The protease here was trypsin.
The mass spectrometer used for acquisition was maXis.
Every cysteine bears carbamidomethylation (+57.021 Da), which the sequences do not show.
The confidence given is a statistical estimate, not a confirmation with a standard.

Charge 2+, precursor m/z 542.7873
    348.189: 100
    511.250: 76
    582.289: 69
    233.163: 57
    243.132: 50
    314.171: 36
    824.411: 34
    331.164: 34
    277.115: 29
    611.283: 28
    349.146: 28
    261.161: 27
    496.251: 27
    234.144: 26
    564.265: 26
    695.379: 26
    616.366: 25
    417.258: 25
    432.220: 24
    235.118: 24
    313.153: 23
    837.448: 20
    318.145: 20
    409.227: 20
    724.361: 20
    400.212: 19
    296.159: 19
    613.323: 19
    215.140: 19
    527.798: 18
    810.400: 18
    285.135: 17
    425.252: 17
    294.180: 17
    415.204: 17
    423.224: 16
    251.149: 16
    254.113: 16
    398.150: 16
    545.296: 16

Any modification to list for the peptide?
Nope.

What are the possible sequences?
LFEIAYNSK
Probability correct: 0.99

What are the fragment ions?
234.144 is y2; 348.189 is y3; 511.250 is y4; 582.289 is y5; 695.379 is y6; 824.411 is y7; 261.161 is b2; 331.164 is y3-17; 233.163 is a2; 296.159 is internal EIA-18; 314.171 is internal EIA

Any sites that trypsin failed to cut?
No missed cleavages.

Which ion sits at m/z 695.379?
m/z 695.379 = y6; the last 6 residues (IAYNSK), charge 1+.

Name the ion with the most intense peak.
At m/z 348.189: y3, corresponding to the last 3 residues (NSK), charge 1+.

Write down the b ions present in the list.
b2.